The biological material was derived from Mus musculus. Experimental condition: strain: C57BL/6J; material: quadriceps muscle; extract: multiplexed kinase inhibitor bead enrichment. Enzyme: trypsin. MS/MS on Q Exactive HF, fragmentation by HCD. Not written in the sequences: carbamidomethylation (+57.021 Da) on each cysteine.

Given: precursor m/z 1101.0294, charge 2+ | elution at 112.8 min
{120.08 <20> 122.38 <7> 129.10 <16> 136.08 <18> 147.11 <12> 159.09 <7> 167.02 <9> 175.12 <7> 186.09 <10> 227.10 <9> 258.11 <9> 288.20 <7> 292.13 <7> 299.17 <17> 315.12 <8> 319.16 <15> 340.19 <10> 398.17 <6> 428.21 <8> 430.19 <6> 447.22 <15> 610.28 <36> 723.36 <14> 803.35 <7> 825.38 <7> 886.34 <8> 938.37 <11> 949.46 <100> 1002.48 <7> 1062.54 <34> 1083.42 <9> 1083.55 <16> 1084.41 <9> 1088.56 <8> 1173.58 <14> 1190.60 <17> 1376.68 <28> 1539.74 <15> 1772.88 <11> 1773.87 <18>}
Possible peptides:
* LGQESFYWQLPEIYQGDK [0.99]
Molecular formula: C103H145N23O31
Theoretical neutral mass: 2200.0477 Da
Precursor mass error: -1.6 ppm
Matched intensity: 76%
From protein: Basement membrane-specific heparan sulfate proteoglycan core protein (Hspg2, Q05793)
Position in protein: 1390-1407
Annotated peaks:
{120.08 <20>[Imm-F] 122.38 <7>[?] 129.10 <16>[y1-H2O] 136.08 <18>[Imm-Y] 147.11 <12>[y1] 159.09 <7>[Imm-W] 167.02 <9>[?] 175.12 <7>[?] 186.09 <10>[internal-GQ] 227.10 <9>[internal-PE] 258.11 <9>[internal-QE] 288.20 <7>[?] 292.13 <7>[internal-YQ] 299.17 <17>[b3] 315.12 <8>[?] 319.16 <15>[y3] 340.19 <10>[internal-LPE] 398.17 <6>[internal-SFY] 428.21 <8>[b4] 430.19 <6>[y4-NH3] 447.22 <15>[y4] 610.28 <36>[y5] 723.36 <14>[y6] 803.35 <7>[?] 825.38 <7>[b7] 886.34 <8>[?] 938.37 <11>[?] 949.46 <100>[y8] 1002.48 <7>[?] 1062.54 <34>[y9] 1083.42 <9>[?] 1083.55 <16>[?] 1084.41 <9>[?] 1088.56 <8>[?] 1173.58 <14>[y10-NH3] 1190.60 <17>[y10] 1376.68 <28>[y11] 1539.74 <15>[y12] 1772.88 <11>[?] 1773.87 <18>[?]}